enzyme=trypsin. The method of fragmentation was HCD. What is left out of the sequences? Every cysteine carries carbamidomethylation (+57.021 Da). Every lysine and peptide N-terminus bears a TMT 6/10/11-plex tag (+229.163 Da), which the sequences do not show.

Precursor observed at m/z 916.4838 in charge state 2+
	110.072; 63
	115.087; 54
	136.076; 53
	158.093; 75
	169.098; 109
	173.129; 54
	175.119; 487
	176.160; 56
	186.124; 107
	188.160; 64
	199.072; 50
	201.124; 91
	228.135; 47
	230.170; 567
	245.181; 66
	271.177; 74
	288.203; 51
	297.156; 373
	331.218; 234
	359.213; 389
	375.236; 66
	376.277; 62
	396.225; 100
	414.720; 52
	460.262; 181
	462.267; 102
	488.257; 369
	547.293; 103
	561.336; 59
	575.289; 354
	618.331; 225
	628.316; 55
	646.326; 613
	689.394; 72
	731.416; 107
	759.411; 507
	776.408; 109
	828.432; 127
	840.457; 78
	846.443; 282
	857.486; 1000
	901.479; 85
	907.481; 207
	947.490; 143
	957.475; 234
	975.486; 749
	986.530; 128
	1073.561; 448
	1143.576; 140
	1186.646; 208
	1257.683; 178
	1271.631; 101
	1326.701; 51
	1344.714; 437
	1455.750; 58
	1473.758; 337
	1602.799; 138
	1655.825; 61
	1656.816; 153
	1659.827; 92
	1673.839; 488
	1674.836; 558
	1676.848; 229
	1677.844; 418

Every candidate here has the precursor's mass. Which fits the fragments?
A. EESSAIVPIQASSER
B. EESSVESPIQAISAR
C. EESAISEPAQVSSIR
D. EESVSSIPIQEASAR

Final answer: C, EESAISEPAQVSSIR. Per candidate, the matched b and y ions number 9 for A, 7 for B, 22 for C and 7 for D.

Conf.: 99%
Fragment assignments: 175.119 (y1), 288.203 (y2), 375.236 (y3), 462.267 (y4), 561.336 (y5), 689.394 (y6), 857.486 (y8), 986.530 (y9), 1073.561 (y10), 1186.646 (y11), 1257.683 (y12), 1344.714 (y13), 1473.758 (y14), 359.213 (b1), 488.257 (b2), 575.289 (b3), 646.326 (b4), 759.411 (b5), 846.443 (b6), 975.486 (b7), 1143.576 (b9), 1271.631 (b10), 158.093 (y1-17), 271.177 (y2-17), 840.457 (y8-17), 1326.701 (y13-18), 1455.750 (y14-18), 628.316 (b4-18), 828.432 (b6-18), 957.475 (b7-18), 331.218 (a1), 460.262 (a2), 547.293 (a3), 618.331 (a4), 731.416 (a5), 947.490 (a7), 907.481 (precursor-18(2+)), 169.098 (internal PA), 173.129 (internal IS-28), 201.124 (internal IS), 228.135 (internal QV), 297.156 (internal PAQ), 396.225 (internal PAQV), 230.170 (cleaved tag)